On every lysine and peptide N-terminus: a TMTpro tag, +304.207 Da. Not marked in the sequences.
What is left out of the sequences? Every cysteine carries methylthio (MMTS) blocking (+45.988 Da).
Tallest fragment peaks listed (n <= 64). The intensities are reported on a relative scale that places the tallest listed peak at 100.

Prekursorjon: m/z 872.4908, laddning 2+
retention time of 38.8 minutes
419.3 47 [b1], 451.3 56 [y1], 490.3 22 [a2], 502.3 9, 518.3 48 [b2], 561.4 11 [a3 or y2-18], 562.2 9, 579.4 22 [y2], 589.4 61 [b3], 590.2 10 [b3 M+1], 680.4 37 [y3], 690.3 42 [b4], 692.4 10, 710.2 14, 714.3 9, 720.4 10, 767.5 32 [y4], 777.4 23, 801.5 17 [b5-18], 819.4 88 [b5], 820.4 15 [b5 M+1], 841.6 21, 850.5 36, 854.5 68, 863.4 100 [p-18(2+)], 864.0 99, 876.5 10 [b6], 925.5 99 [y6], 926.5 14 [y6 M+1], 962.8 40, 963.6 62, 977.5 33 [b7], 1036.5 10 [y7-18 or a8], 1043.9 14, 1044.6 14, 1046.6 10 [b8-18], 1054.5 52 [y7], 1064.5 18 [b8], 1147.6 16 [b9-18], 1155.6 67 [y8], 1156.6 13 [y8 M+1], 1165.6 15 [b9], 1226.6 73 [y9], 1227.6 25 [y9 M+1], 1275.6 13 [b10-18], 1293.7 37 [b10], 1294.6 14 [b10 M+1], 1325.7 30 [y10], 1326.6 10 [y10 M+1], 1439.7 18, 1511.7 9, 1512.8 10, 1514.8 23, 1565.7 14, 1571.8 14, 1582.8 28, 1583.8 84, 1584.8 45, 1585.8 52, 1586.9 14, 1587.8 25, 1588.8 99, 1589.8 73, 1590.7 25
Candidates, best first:
* NVATEGTSTQK - 99%
Chemical formula: C61[13C]14H128N16[15N]4O26
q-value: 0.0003
Taxon: Homo sapiens

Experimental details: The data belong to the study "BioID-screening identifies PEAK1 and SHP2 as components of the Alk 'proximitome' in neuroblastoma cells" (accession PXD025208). The biological material was derived from Homo sapiens. Recorded for this sample: strain: neuroblastoma cell line expressing inducible ALK-BirA*; material: cells; extract: streptavidin pull-down of biotinylated proteins. Digested with trypsin. The peptide ions were fragmented by CID; the mass spectrometer was Orbitrap Fusion Lumos. MS2 resolution: low (0.5 m/z tolerance).